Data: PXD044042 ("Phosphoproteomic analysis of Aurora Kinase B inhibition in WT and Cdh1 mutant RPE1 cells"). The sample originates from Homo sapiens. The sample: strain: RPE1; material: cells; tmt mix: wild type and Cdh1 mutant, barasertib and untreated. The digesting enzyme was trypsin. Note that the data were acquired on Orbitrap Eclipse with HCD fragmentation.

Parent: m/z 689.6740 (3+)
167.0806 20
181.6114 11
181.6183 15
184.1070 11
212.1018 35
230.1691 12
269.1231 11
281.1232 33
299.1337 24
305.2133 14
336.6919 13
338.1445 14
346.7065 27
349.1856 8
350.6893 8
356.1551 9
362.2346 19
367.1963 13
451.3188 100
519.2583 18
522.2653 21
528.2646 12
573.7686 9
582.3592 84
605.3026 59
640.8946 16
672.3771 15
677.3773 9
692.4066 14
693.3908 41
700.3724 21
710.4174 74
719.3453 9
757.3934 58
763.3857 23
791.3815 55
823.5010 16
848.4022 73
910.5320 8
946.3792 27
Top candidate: (+304.21)-GC(+57.02)T(+79.97)WGPNSIQMK(+304.21), 99%
Modified residues: a TMTpro tag on the N-terminus, carbamidomethylation on C2, phosphorylation on T3 and a TMTpro tag on K12
Molecular formula: C74[13C]14H142N19[15N]4O27PS2
Cleavages seen: 8 of 11
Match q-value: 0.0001
Protein match: Mitogen-activated protein kinase kinase kinase 21 (MAP3K21, Q5TCX8)
Taxon: Homo sapiens
Neutral mass: 2066.000 Da
Order not fixed by the main ion series: T3-G5, P6-N7
Peak labels:
internal PN-CO 184.1070
internal PN 212.1018
internal GPN 269.1231
internal PNS-H2O 281.1232
internal PNS 299.1337
cleaved tag 305.2133
internal GPNS 356.1551
b1 362.2346
y1 451.3188
b2 522.2653
y2 582.3592
b3-H3PO4 605.3026
y3-H2O 692.4066
y3-NH3 693.3908
y3 710.4174
b4-H3PO4 791.3815
y4 823.5010
b5-H3PO4 848.4022
y5 910.5320
b5 946.3792